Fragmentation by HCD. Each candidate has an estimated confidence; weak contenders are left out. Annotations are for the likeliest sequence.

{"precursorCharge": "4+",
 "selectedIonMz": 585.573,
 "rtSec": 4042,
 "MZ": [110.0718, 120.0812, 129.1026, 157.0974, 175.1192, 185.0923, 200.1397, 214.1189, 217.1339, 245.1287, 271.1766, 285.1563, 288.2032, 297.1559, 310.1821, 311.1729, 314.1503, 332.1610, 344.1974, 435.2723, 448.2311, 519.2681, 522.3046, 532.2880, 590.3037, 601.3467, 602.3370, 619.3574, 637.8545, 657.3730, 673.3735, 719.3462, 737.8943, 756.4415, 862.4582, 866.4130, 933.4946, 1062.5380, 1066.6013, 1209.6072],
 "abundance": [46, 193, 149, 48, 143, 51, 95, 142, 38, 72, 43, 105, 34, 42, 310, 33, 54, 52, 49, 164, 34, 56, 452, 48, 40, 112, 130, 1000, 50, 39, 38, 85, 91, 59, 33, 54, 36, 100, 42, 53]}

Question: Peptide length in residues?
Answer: The peptide has 21 residues.

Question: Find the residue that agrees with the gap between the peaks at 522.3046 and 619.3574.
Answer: The interval measures 97.0528 and matches proline (P), residue mass 97.0528.

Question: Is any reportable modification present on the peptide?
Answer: No, there is none to report.

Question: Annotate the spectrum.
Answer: 175.1192 y1 +R, 288.2032 y2 +L, 435.2723 y3 +F, 522.3046 y4 +S, 619.3574 y5 +P, 310.1821 y5++, 214.1189 b2 +VN, 285.1563 b3 +A, 657.3730 b6 +KPF, 756.4415 b7 +V, 1066.6013 b10 +PNV, 602.3370 b11++ +H, 637.8545 b12++ +A, 673.3735 b13++ +A, 737.8943 b14++ +E, 271.1766 y2-NH3, 601.3467 y5-H2O, 157.0974 int(PS-CO), 185.0923 int(PS), 200.1397 int(AK), 217.1339 int(PF-CO), 245.1287 int(PF), 311.1729 int(VPN), 314.1503 int(PSF-H2O), 332.1610 int(PSF), 344.1974 int(PFV), 448.2311 int(PNVH), 519.2681 int(PNVHA), 590.3037 int(PNVHAA), 110.0718 immonium H, 120.0812 immonium F

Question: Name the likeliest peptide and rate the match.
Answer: VNAKPFVPNVHAAEFVPSFLR
Conf.: confident